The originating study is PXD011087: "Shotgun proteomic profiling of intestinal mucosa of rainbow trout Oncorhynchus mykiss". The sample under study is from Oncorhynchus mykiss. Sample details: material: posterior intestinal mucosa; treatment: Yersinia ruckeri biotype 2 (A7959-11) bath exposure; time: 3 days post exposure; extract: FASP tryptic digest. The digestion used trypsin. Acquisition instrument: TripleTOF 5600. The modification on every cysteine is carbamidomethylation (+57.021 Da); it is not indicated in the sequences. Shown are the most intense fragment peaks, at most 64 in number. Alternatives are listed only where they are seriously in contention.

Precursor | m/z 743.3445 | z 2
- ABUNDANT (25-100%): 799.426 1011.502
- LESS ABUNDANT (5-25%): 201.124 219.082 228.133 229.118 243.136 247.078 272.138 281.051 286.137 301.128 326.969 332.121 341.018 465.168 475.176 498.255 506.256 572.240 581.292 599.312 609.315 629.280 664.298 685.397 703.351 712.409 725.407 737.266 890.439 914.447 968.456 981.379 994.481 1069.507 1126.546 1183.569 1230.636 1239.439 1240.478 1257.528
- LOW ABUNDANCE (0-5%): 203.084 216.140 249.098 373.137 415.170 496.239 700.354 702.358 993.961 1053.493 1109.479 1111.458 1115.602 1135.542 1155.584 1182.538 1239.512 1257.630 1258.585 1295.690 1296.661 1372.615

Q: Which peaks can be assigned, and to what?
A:
y(3) +WHR 498.26
y(4) +T 599.31
y(6) +SI 799.43
y(7) +D 914.45
y(8) +P 1011.50
y(8)++ 506.26
y(9) +D 1126.55
y(10)++ +M 629.28
y(11) +D 1372.62
b(2) +LD 229.12
b(4) +MD 475.18
b(5) +P 572.24
y(4)-H2O 581.29
y(8)-NH3 994.48
y(9)-NH3 1109.48
a(2) 201.12

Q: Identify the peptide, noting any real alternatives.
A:
1. LDMDPDSITWHR 0.99

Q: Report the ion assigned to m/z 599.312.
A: That peak, m/z 599.312, is y(4): the last 4 residues (TWHR), charge 1+.